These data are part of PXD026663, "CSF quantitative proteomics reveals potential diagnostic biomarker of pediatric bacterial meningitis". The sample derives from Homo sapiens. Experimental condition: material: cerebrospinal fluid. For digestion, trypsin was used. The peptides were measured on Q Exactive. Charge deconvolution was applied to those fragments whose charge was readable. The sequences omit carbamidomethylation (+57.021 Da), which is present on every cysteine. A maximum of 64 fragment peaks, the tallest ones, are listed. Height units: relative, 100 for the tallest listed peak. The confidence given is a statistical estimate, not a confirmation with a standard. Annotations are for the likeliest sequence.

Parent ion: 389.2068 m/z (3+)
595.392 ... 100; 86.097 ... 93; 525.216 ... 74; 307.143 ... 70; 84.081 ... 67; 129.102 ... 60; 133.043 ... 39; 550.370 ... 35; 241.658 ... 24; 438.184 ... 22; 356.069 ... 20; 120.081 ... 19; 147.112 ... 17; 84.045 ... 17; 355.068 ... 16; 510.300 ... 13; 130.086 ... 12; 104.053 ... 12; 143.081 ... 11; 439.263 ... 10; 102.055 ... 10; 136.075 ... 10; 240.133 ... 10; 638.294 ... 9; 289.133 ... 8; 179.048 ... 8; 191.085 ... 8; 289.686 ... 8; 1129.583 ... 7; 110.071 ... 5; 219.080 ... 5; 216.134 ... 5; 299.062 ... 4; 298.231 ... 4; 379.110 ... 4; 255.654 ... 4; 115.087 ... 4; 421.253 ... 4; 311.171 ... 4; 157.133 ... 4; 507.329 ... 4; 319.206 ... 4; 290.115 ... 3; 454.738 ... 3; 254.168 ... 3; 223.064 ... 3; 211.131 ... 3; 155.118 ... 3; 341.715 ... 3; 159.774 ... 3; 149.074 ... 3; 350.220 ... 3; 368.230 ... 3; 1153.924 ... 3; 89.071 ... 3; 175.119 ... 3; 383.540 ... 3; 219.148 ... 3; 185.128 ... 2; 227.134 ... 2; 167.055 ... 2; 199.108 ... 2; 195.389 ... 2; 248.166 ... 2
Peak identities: L/I immonium (86.097), y4 (525.216), y2 (307.143), K-NH3 immonium (84.081), y1-H2O (129.102), C(cam) immonium (133.043), y3 (438.184), y1 (147.112), E-H2O immonium (84.045), b5-H2O (510.300), y1-NH3 (130.086), M immonium (104.053), b4-H2O (439.263), a1 (102.055), b2-H2O (240.133), y5 (638.294), y2-H2O (289.133), int. SMC (379.110), b5-H2O 2+ (255.654), y2-NH3 (290.115), y8 2+ (454.738), b3-H2O (368.230)
Rank 1: EKKAALSMCK
Confidence: 99%
Mods: only the fixed ones | Chemical formula: C48H88N14O15S2 | Calculated mass: 1164.5995 Da | Mass error: -0.8 ppm | Matched intensity: 61% | Source protein: Prostaglandin-H2 D-isomerase (PTGDS, P41222) | Position in protein: 57-66 | Taxon: Homo sapiens | Precursor neutral mass: 1164.599 Da